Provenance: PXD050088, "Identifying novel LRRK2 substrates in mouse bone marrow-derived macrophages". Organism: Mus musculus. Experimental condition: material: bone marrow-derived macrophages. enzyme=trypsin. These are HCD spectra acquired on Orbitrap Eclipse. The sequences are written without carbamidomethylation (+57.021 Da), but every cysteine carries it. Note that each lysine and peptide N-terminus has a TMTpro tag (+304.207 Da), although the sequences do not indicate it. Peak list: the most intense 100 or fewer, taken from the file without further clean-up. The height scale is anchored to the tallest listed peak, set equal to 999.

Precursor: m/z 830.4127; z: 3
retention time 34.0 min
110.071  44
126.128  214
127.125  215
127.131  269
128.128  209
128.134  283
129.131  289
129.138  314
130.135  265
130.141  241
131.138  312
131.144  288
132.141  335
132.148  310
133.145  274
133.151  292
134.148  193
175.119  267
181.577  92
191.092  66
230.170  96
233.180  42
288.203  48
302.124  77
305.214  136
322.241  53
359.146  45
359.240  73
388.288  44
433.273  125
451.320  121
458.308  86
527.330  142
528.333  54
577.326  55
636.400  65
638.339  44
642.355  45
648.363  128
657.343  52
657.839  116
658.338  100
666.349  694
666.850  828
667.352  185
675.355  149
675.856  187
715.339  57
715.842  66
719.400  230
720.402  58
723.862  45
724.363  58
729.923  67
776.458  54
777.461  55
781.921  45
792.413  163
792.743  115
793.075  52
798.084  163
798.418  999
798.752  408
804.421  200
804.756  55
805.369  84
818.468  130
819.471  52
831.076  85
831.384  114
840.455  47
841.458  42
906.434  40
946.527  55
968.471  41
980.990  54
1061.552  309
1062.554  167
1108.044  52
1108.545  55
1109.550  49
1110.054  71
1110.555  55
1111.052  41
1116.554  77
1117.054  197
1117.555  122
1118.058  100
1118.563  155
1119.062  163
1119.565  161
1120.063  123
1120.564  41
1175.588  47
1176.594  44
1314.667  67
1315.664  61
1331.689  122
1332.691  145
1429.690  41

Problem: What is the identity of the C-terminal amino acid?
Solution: Arginine, written R.

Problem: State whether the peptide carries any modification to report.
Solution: Yes, this peptide carries phosphorylation on S17.

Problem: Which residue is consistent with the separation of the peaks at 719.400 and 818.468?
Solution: That is a gap of 99.068, so it matches valine (V) (residue mass 99.068).

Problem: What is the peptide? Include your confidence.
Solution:
1. QGSAAVQNGPAGHNRDS(+79.97)VALR | 99%

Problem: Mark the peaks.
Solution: 175.12 -> y1, 288.20 -> y2, 359.24 -> y3, 458.31 -> y4, 715.34 -> y13²⁺, 433.27 -> b1, 577.33 -> b3, 648.36 -> b4, 719.40 -> b5, 818.47 -> b6, 946.53 -> b7, 527.33 -> y5-H3PO4, 642.36 -> y6-H3PO4, 1331.69 -> y13-H3PO4, 666.35 -> y13-H3PO4²⁺, 110.07 -> H immonium, 305.21 -> intact tag, 126.13 -> reporter ion, 127.13 -> reporter ion, 127.13 -> reporter ion, 128.13 -> reporter ion, 128.13 -> reporter ion, 129.13 -> reporter ion, 129.14 -> reporter ion, 130.14 -> reporter ion, 130.14 -> reporter ion, 131.14 -> reporter ion, 131.14 -> reporter ion, 132.14 -> reporter ion, 132.15 -> reporter ion, 133.15 -> reporter ion, 133.15 -> reporter ion, 134.15 -> reporter ion, 528.33 -> y5-H3PO4+i, 666.85 -> y13-H3PO4²⁺+i, 667.35 -> y13-H3PO4²⁺+2i, 715.84 -> y13²⁺+i, 720.40 -> b5+i, 819.47 -> b6+i, 1332.69 -> y13-H3PO4+i

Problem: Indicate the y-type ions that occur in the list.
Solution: y1, y2, y3, y4 and y13.

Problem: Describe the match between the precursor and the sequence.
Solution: The mass error is -3.8 ppm, as the calculated m/z is 830.4158.